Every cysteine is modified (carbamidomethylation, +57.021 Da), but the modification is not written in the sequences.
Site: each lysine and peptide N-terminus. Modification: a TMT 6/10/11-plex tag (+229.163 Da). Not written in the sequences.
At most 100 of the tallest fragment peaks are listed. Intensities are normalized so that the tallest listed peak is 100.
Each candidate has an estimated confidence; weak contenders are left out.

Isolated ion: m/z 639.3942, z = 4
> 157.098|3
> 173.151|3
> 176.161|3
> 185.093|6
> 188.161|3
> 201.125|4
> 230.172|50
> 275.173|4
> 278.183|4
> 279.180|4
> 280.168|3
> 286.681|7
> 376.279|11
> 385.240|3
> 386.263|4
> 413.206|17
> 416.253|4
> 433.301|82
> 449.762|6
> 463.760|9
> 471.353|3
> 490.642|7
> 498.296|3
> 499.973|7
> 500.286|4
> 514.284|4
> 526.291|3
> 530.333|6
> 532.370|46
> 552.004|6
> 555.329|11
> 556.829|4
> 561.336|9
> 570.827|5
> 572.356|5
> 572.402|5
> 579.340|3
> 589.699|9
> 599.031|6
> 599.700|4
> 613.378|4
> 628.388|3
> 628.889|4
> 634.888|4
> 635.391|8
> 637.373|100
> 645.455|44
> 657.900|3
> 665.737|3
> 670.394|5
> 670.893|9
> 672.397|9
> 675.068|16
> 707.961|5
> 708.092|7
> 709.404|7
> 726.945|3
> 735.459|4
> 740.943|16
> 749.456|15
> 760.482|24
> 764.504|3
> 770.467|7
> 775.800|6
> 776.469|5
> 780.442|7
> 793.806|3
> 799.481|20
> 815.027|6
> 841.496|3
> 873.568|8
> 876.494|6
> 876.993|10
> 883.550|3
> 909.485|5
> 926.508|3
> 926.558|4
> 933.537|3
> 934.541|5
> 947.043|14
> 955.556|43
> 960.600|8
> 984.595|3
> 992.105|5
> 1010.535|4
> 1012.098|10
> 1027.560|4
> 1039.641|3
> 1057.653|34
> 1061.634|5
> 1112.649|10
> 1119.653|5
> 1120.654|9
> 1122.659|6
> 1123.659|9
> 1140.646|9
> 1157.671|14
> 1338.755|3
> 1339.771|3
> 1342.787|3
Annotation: 376.28 y1; 433.30 y2; 532.37 y3; 645.46 y4; 760.48 y5; 873.57 y6; 960.60 y7; 1057.65 y8; 707.96 y9^2; 764.50 y10^2; 815.03 y11^2; 992.11 y15^2; 416.25 b1; 572.36 b2; 286.68 b2^2; 926.51 b6; 463.76 b6^2; 1027.56 b7; 514.28 b7^2; 1140.65 b8; 570.83 b8^2; 749.46 b9^2; 499.97 b9^3; 841.50 b11^2; 561.34 b11^3; 599.03 b12^3; 955.56 b13^2; 637.37 b13^3; 1012.10 b14^2; 675.07 b14^3; 1061.63 b15^2; 708.09 b15^3; 1039.64 y8-H2O; 555.33 b2-NH3; 709.40 b4-NH3; 780.44 b5-NH3; 909.49 b6-NH3; 1010.54 b7-NH3; 740.94 b9-NH3^2; 947.04 b13-NH3^2; 1112.65 a8; 634.89 p-H2O^4; 157.10 internal VG; 185.09 internal PS; 201.13 internal SL; 413.21 internal PSLD; 471.35 internal LK; 526.29 internal PSLDL; 572.40 internal TLK; 230.17 tag ion
Sequences that fit:
1. WRPGAETLKPSLDLVGK, 99%
Chemical formula: C109[13C]12H199N26[15N]3O30
Calculated monoisotopic mass: 2553.5251 Da
Share of listed intensity explained: 73%
Backbone bonds with an ion: 13 of 16
Protein match: Alkyl hydroperoxide reductase C (Dhaf_0476, B8FTZ4)
Protein's organism: Desulfitobacterium hafniense
Order not fixed by the main ion series: P3-E6

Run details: Sample species: Desulfitobacterium hafniense DCB-2. Conditions of this sample: strain: DCB-2; material: cells; extract: OFF-Gel peptide fraction; fraction: 11. Proteins were cut into peptides with trypsin. Setup: Orbitrap Fusion Lumos, HCD.